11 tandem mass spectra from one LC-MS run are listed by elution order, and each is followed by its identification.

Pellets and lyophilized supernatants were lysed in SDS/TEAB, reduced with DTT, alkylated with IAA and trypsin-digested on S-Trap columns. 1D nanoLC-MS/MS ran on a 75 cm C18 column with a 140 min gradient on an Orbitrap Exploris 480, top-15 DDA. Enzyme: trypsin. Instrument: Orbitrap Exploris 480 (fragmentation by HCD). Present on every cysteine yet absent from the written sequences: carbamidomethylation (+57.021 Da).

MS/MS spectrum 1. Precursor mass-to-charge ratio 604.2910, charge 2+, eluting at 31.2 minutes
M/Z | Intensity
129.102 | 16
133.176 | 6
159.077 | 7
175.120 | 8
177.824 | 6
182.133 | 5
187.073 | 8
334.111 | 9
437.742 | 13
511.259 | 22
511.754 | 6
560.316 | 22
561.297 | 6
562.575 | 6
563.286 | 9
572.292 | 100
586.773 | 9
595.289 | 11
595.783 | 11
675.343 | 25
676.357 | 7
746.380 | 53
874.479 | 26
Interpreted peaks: precursor-CH4SO^2 (572.292) | y7 (746.380) | y8 (874.479) | y6 (675.343) | y9^2 (511.259) | y5 (560.316) | y8^2 (437.742) | precursor-H2O^2 (595.289) | precursor-NH3^2 (595.783) | b3 (334.111) | b2 (187.073) | y1 (175.120) | a2 (159.077)
Likeliest peptide: DAM(+15.99)KADGTINR (0.99)
Intensity explained: 80% | Bonds covered: 6 of 10 | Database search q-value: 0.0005

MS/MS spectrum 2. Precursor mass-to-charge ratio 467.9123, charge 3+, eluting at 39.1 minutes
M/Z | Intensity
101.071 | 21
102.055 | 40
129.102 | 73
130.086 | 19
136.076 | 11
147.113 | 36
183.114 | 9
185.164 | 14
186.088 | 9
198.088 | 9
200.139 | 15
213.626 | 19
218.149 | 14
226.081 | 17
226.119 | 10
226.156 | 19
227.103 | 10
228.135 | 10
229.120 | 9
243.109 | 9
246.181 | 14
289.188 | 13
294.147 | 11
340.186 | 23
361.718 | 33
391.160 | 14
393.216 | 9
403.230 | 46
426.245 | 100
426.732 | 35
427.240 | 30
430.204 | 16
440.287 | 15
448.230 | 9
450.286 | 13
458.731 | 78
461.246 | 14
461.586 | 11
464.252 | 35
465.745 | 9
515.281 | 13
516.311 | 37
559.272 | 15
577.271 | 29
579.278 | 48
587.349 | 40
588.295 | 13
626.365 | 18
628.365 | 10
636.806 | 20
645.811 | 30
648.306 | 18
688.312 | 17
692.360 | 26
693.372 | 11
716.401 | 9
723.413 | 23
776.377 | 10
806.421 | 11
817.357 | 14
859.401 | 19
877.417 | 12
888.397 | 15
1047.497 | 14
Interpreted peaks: y4 (426.245) | y11-NH3^2 (579.278) | imm E (102.055) | b5 (577.271) | imm Q (101.071) | b8-H2O (859.401) | y4^2 (213.626) | b6 (648.306) | y6 (626.365) | b8-H2O^2 (430.204) | b5-H2O (559.272) | b8 (877.417) | imm Y (136.076) | b7 (776.377) | b4 (448.230)
Likeliest peptide: RAGYEAQTVPGPR (0.99)
Intensity explained: 28% | Bonds covered: 6 of 12 | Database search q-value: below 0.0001
Probably mixed in: LDKSDEEAINAAK, 3+, precursor 468.57. Ions: y1 (147.113) | y2 (218.149) | b2 (229.120) | y3 (289.188) | y4 (403.230) | y5 (516.311) | y6 (587.349) | b6 (688.312) | b7 (817.357) | b8 (888.397) | y10 (1047.497)

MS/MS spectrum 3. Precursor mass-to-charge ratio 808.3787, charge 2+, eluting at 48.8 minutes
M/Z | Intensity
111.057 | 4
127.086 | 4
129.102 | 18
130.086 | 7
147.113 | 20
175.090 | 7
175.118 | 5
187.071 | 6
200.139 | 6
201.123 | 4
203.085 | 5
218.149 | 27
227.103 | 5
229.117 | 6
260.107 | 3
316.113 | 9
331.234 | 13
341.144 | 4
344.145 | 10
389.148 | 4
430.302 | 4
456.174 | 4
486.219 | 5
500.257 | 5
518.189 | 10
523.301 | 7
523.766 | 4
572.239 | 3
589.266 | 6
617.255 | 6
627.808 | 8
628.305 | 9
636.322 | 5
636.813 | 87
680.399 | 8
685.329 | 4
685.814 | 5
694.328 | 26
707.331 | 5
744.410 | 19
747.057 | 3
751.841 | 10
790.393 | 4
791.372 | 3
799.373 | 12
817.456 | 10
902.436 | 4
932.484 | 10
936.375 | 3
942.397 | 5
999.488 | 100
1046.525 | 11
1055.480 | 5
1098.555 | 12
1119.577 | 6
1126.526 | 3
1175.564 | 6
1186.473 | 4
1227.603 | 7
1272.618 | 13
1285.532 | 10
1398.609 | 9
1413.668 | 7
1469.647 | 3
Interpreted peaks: y8 (999.488) | y9 (1098.555) | precursor-H2O^2 (799.373) | b5 (518.189) | GEE internal (316.113) | y10 (1227.603) | a2 (175.090) | y4 (523.301) | y12 (1413.668) | b6 (617.255) | a6 (589.266) | y12^2 (707.331) | y8^2 (500.257) | y1 (175.118) | b2 (203.085) | b4 (389.148) | y7 (902.436) | b3 (260.107)
Likeliest peptide: AMGEEVPYTDGYKR (0.90)
Intensity explained: 33% | Bonds covered: 8 of 13 | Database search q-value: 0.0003

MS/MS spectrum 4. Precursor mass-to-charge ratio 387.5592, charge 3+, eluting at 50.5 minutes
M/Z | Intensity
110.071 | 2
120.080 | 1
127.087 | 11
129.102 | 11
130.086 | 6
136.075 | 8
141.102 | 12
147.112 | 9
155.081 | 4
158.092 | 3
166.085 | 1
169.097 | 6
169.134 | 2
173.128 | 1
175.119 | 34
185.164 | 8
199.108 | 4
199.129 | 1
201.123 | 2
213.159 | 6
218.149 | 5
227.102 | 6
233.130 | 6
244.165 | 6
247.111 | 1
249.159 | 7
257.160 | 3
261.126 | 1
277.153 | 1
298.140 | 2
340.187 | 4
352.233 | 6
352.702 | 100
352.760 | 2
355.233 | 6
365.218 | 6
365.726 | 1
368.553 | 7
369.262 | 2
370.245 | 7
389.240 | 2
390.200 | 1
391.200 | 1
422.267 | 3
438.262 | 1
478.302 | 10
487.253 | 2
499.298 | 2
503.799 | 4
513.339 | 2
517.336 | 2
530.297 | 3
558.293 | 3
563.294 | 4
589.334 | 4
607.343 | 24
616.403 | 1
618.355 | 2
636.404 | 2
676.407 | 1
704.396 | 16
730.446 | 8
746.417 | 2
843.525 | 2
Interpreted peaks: a2 (127.087) | y1-H2O (129.102) | y1 (147.112) | imm Y (136.075) | y6 (730.446) | y9^3 (368.553) | y1-NH3 (130.086) | b2 (155.081) | y8^2 (503.799) | y7^2 (422.267) | y7 (843.525) | y3 (389.240) | y4 (517.336) | y6^2 (365.726) | y5 (616.403)
Likeliest peptide: GPYINVKLEK (0.90)
Intensity explained: 19% | Bonds covered: 8 of 9 | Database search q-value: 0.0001
Probably mixed in: APELFAK, 2+, precursor 388.22. Ions: b2 (169.097) | y2 (218.149) | b3 (298.140) | y3 (365.218) | y4 (478.302) | b5 (558.293) | y5 (607.343) | y6 (704.396)

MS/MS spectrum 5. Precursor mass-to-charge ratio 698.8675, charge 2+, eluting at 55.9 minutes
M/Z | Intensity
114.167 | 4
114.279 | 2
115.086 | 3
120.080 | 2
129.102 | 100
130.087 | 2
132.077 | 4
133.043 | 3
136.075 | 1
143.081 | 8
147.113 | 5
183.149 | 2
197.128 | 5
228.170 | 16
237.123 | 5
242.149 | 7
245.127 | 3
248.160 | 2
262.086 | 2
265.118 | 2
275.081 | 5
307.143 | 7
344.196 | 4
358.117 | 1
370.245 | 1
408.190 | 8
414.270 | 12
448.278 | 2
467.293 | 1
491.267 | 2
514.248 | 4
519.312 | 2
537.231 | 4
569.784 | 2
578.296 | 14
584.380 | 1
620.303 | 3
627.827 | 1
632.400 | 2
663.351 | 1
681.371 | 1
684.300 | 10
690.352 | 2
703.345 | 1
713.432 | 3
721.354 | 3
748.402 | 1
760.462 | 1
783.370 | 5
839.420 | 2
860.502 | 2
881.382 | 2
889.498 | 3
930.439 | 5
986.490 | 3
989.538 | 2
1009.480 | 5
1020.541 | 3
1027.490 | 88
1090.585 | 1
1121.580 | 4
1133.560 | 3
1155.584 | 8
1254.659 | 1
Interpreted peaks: y1-H2O (129.102) | y8 (1027.490) | VK internal (228.170) | y9^2 (578.296) | y5 (684.300) | y3 (408.190) | b2 (143.081) | y9 (1155.584) | y2 (307.143) | b3 (242.149) | y1 (147.113) | y7 (930.439) | y8-H2O (1009.480) | y6 (783.370) | y8^2 (514.248) | y4 (537.231) | PFV internal (344.196) | PFVFET internal (721.354) | PFVFE internal (620.303) | b7 (713.432) | PF internal (245.127) | a2 (115.086) | imm C(cam) (133.043) | imm F (120.080) | b9 (989.538) | precursor-NH3^2 (690.352) | y1-NH3 (130.087) | y9-NH3^2 (569.784) | TC internal (262.086) | b8 (860.502) | PFVF internal (491.267) | b4 (370.245) | y10 (1254.659) | y11^2 (663.351) | y10^2 (627.827) | b5 (467.293) | b10 (1090.585)
Likeliest peptide: AAVKPFVFETCK (0.99)
Intensity explained: 82% | Bonds covered: 11 of 11 | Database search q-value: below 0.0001
Probably mixed in: NCTMEQLATVTK, 2+, precursor 698.33. Ions: y2 (248.160) | b2 (275.081) | y4 (448.278) | y5 (519.312) | y6 (632.400) | y8 (889.498) | y9 (1020.541) | y10 (1121.580)

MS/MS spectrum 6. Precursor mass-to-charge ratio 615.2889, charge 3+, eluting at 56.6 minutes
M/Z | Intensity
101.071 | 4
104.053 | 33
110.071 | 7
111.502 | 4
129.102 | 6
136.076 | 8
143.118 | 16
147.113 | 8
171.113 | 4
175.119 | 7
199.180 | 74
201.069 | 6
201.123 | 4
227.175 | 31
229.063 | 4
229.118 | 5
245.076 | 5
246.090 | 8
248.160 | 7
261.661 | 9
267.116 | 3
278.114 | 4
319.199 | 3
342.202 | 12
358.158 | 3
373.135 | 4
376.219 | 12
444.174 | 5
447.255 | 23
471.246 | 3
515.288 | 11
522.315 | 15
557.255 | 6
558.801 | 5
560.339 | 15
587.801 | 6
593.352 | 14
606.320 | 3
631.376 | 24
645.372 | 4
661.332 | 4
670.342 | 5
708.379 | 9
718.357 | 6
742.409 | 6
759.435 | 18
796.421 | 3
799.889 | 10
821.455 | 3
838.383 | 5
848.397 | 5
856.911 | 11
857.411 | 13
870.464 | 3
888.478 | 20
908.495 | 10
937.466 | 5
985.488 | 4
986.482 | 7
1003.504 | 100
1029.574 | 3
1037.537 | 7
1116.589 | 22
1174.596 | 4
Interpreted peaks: imm M (104.053) | y4 (522.315) | y5 (593.352) | y14^2 isotope (857.411) | y14^2 (856.911) | y13^2 (799.889) | y8 (908.495) | y6 (708.379) | y4^2 (261.661) | imm Y (136.076) | b2 (246.090) | imm H (110.071) | y9 (1037.537) | y1 (175.119) | y12^2 (718.357) | y10^2 (587.801) | y14-NH3^2 (848.397) | b2-NH3 (229.063) | y11^2 (661.332) | y10 (1174.596) | y7 (821.455)
Likeliest peptide: MNYNFHESLDAPIHR (0.99)
Intensity explained: 27% | Bonds covered: 12 of 14 | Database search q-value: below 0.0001
Probably mixed in: ILDEQAIAGATK, 2+, precursor 615.34. Ions: y1 (147.113) | b2 (227.175) | y2 (248.160) | y3 (319.199) | b3 (342.202) | y4 (376.219) | y5 (447.255) | b4 (471.246) | y6 (560.339) | y7 (631.376) | b6 (670.342) | y8 (759.435) | y9 (888.478) | y10 (1003.504) | y11 (1116.589)

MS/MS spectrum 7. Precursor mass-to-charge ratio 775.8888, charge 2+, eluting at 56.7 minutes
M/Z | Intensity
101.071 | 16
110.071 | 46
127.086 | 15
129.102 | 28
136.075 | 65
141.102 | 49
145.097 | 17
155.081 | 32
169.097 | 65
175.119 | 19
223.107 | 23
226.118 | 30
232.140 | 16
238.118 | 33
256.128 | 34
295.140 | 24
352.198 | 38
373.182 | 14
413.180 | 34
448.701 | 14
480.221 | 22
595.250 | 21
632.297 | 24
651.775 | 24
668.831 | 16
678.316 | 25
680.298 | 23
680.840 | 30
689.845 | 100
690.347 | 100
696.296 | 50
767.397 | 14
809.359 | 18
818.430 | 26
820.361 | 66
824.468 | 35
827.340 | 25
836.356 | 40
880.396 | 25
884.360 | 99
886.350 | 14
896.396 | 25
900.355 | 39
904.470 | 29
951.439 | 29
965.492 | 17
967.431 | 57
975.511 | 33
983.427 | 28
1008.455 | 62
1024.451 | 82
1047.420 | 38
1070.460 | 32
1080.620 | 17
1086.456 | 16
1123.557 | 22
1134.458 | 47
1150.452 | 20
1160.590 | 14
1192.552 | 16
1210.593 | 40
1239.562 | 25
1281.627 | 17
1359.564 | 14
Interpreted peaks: y14^2 isotope (690.347) | y14^2 (689.845) | y12 (1210.593) | b2-H2O (155.081) | y14-H2O^2 (680.840) | y1-H2O (129.102) | y8 (818.430) | y11 (1123.557) | y13 (1281.627) | a2 (145.097) | y9 (965.492)
Likeliest peptide: TAPASGTFSAEGVEVK (0.90)
Intensity explained: 20% | Bonds covered: 6 of 15 | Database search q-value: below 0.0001 | Protein match: Dihydrolipoamide acetyltransferase component of pyruvate dehydrogenase complex (DWX27_10925, A0AAQ0RRT4)
Probably mixed in: TLHPDNM(+15.99)AAGPASYGMTDTM(+15.99)GR, 3+, precursor 776.00. Ions: y1 (175.119) | y2 (232.140) | b3 (352.198) | y4 (480.221) | y5 (595.250) | b6 (678.316) | y6 (696.296) | y7 (827.340) | y8 (884.360) | b8 (896.396) | b9 (967.431) | b10 (1024.451) | y9 (1047.420) | y10 (1134.458) | y13 (1359.564)

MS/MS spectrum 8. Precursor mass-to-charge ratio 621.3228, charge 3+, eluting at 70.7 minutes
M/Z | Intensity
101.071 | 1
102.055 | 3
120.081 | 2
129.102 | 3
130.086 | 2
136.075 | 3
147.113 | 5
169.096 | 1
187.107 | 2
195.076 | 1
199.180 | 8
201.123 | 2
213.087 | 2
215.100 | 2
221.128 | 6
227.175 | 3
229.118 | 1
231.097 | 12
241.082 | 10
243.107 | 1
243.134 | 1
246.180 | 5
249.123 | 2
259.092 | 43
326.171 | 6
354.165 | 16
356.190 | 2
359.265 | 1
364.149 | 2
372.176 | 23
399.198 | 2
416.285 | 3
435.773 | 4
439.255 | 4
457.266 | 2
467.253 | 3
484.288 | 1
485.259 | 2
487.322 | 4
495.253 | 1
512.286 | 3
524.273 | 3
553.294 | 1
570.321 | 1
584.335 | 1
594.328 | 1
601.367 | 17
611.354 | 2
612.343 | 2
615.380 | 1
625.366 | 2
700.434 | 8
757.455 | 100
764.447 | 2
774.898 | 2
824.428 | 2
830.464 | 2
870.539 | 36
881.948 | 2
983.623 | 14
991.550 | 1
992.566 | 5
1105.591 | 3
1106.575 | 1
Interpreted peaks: y1 (147.113) | y1-H2O (129.102) | imm Y (136.075) | imm E (102.055) | y9 (1105.591) | b2 (215.100) | a2 (187.107) | y15^2 (881.948) | y13^2 (774.898) | y1-NH3 (130.086) | y14^2 (824.428) | y9^2 (553.294) | imm Q (101.071)
Likeliest peptide: VDVNDLTPEKLAEYQK (0.90)
Intensity explained: 8% | Bonds covered: 5 of 15 | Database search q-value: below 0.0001 | Protein match: LemA family protein (DWX27_08780, A0A3E4KUB2)
Probably mixed in: EELIGVNAGIVK, 2+, precursor 621.36. Ions: y2 (246.180) | b2 (259.092) | y3 (359.265) | b3 (372.176) | y4 (416.285) | b4 (485.259) | y5 (487.322) | y6 (601.367) | y7 (700.434) | y8 (757.455) | y9 (870.539) | y10 (983.623)

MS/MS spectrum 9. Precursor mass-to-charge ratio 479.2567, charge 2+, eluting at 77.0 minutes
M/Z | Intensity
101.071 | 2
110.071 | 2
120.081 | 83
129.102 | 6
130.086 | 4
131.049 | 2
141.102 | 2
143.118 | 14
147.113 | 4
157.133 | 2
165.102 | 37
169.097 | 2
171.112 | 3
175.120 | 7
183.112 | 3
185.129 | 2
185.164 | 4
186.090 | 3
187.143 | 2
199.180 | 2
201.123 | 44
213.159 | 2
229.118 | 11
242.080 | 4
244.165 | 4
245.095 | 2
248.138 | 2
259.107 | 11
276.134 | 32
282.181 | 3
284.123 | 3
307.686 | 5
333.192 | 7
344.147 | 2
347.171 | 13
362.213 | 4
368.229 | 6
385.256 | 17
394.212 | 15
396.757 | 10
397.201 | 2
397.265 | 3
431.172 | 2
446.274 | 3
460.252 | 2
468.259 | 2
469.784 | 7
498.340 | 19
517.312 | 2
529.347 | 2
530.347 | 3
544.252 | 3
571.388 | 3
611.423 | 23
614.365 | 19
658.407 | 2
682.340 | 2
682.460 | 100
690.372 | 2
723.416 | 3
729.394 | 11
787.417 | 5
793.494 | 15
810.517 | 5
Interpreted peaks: a2 (201.123) | y5 (614.365) | b2 (229.118) | y6 (729.394) | y2 (333.192) | y1-H2O (129.102) | y5^2 (307.686) | y1 (147.113) | y1-NH3 (130.086) | y3 (446.274) | b3 (344.147) | y4 (517.312)
Likeliest peptide: DLDPALWK (0.99)
Intensity explained: 19% | Bonds covered: 6 of 7 | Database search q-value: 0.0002
Probably mixed in: FQAILPLR, 2+, precursor 479.30. Ions: y1 (175.120) | b2 (276.134) | b3 (347.171) | y3 (385.256) | b4 (460.252) | y4 (498.340) | y5 (611.423) | y6 (682.460) | y7 (810.517)

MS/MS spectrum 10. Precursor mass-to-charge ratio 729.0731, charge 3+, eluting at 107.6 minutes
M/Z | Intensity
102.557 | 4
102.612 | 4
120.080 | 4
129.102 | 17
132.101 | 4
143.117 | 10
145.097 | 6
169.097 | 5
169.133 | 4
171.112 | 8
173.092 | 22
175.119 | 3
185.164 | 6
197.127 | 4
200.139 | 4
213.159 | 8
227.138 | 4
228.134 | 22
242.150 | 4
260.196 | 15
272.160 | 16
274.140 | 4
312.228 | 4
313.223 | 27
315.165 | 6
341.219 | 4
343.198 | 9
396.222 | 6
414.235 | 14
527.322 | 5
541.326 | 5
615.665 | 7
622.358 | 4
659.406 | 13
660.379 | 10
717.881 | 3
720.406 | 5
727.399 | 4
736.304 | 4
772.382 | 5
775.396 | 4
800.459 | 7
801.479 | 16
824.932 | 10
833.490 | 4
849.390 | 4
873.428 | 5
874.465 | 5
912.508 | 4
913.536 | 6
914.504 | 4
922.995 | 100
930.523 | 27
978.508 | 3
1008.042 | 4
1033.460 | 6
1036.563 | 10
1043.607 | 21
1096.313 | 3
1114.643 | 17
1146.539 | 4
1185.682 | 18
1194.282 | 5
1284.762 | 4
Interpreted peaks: y16^2 (922.995) | a4 (313.223) | b3 (228.134) | y19^2 (1036.563) | y14^2 (824.932) | y11^2 (660.379) | a2 (143.117) | b2 (171.112) | VTN internal (315.165) | y15^2 (874.465) | b4 (341.219) | a3 (200.139) | y13^2 (775.396) | y18^2 (1008.042) | y12^2 (717.881) | y1 (175.119)
Likeliest peptide: IGGIPVVDDERYLVGIVTNR (0.99)
Intensity explained: 38% | Bonds covered: 10 of 19 | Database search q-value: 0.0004 | Protein match: Inosine-5'-monophosphate dehydrogenase (guaB, A0A139LT80)
Probably mixed in: TAVAAIEAAGGSVVKL, 2+, precursor 728.92. Ions: y1 (132.101) | b2 (173.092) | y2 (260.196) | b3 (272.160) | b4 (343.198) | b5 (414.235) | y7 (659.406) | b8 (727.399) | y9 (801.479) | y10 (930.523) | y11 (1043.607) | y12 (1114.643) | y13 (1185.682)

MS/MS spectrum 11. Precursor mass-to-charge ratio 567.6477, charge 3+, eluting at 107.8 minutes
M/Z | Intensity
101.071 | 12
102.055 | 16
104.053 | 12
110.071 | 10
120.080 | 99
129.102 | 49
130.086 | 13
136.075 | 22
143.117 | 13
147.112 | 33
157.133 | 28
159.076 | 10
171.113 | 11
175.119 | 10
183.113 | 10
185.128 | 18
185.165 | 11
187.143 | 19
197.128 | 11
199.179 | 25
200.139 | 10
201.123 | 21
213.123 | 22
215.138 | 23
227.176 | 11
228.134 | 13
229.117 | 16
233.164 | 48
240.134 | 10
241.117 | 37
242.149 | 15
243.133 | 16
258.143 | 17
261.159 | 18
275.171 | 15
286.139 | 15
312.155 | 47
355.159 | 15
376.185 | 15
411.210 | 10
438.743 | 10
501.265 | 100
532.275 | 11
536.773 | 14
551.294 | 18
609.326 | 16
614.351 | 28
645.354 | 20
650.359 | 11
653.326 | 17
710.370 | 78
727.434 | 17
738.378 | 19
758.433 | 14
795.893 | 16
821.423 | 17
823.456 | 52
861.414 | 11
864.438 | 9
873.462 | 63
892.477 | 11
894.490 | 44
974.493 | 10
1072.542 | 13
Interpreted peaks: y4 (501.265) | imm F (120.080) | y1-H2O (129.102) | y1 (147.112) | y5 (614.351) | y6 (727.434) | y2-NH3 (258.143) | imm E (102.055) | LGD internal (286.139) | PEQ internal (355.159) | y2 (275.171) | b3 (228.134) | y1-NH3 (130.086) | imm Q (101.071) | b9 (861.414) | b10 (974.493) | a3 (200.139)
Likeliest peptide: GGLSFNLGDIIIPEQK (0.90)
Intensity explained: 33% | Bonds covered: 7 of 15 | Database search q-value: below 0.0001 | Protein match: DNA-directed RNA polymerase subunit beta' (rpoC, A0A139L2T7)